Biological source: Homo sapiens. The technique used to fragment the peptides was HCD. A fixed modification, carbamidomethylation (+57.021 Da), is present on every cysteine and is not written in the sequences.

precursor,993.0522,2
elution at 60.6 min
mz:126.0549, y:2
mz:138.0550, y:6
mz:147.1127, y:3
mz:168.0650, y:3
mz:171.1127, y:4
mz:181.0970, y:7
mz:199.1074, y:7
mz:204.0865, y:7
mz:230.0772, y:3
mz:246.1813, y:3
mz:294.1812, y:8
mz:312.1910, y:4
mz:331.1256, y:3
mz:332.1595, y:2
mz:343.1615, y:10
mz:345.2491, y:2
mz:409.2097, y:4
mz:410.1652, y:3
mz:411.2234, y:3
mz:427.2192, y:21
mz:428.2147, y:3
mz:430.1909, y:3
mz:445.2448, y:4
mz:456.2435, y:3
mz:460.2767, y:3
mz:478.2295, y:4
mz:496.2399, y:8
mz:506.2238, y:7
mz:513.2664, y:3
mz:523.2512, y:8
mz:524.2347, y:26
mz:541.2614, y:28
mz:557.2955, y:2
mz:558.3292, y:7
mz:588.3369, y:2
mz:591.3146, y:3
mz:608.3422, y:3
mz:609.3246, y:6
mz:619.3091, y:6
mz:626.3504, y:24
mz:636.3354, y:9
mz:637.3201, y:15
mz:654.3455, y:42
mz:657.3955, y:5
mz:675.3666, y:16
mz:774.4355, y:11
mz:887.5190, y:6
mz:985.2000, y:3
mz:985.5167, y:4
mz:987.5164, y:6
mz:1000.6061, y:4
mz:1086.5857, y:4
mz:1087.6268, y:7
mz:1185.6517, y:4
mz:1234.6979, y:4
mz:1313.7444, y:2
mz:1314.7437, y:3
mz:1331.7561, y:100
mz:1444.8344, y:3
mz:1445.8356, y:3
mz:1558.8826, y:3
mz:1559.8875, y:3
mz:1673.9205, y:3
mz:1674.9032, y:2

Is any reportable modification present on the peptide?
No modifications to list.

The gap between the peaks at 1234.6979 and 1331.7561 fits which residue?
The step is 97.0582; proline (P) has residue mass 97.0528 and matches it.

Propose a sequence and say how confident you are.
PTLDNIPFSLIVSQDVVK
Chance of being right: 0.99

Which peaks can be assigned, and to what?
ion	m/z
y1	147.11
y2	246.18
y3	345.25
y4	460.28
y5	588.34
y6	675.37
y7	774.44
y8	887.52
y9	1000.61
y10	1087.63
y11	1234.70
y12	1331.76
y13	1444.83
y14	1558.88
y15	1673.92
b2	199.11
b3	312.19
b4	427.22
b5	541.26
b6	654.35
y12-H2O	1313.74
b2-H2O	181.10
b3-H2O	294.18
b4-H2O	409.21
b5-H2O	523.25
b5-NH3	524.23
b6-H2O	636.34
b6-NH3	637.32
a2	171.11
a5	513.27
a6	626.35
internal DN	230.08
internal SQD	331.13
internal PFS	332.16
internal LDN	343.16
internal VSQD	430.19
internal IPFS	445.24
internal LDNI	456.24
internal PFSLI	558.33
internal PFSLIV	657.40
y12-H2O 13C	1314.74
y13 13C	1445.84
y14 13C	1559.89

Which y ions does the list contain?
y1, y2, y3, y4, y5, y6, y7, y8, y9, y10, y11, y12, y13, y14 and y15.